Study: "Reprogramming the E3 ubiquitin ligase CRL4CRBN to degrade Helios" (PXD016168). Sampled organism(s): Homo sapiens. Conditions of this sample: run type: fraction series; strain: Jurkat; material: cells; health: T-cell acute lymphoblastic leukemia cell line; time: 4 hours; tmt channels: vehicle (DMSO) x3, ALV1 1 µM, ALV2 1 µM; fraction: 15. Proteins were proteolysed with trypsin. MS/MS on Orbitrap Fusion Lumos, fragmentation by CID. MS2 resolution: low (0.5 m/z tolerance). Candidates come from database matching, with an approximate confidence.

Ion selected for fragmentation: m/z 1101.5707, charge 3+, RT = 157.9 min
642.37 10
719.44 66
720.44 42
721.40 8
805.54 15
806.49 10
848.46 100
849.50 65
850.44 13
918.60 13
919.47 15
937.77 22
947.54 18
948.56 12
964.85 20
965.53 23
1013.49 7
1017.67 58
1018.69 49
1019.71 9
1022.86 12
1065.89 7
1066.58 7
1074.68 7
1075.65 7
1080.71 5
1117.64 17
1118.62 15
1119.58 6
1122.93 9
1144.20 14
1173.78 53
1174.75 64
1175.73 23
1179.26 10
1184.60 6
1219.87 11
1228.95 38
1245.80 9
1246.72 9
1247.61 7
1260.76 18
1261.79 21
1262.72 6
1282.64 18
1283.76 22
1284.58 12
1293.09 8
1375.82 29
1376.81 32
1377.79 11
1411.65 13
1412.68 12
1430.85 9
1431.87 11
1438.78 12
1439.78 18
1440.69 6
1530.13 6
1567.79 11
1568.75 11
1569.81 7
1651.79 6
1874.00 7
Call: (tmt)-AAQAAYLVGVSDPNSQAGQQGLVEPTQFAR, probability 90%
Formula: C141[13C]4H229N40[15N]O47; Calculated mass: 3301.6894 Da; Matched intensity: 49%; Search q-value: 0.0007; From protein: Talin-1 (TLN1, Q9Y490); Location: 1440-1469; Stretches of unproven order: A1-A5, P13-A17, G21-L22, P25-R30
Peaks accounted for: 719.44 = y6; 848.46 = y7; 947.54 = y8; 1117.64 = y10; 1245.80 = y11; 1430.85 = y13; 964.85 = y18^2+; 1065.89 = y20^2+; 642.37 = b5; 805.54 = b6; 918.60 = b7; 1017.67 = b8; 1074.68 = b9; 1173.78 = b10; 1260.76 = b11; 1375.82 = b12; 965.53 = b18^2+; 1293.09 = b24^2+; 1283.76 = b24-18^2+; 849.50 = y7 iso1; 948.56 = y8 iso1; 1118.62 = y10 iso1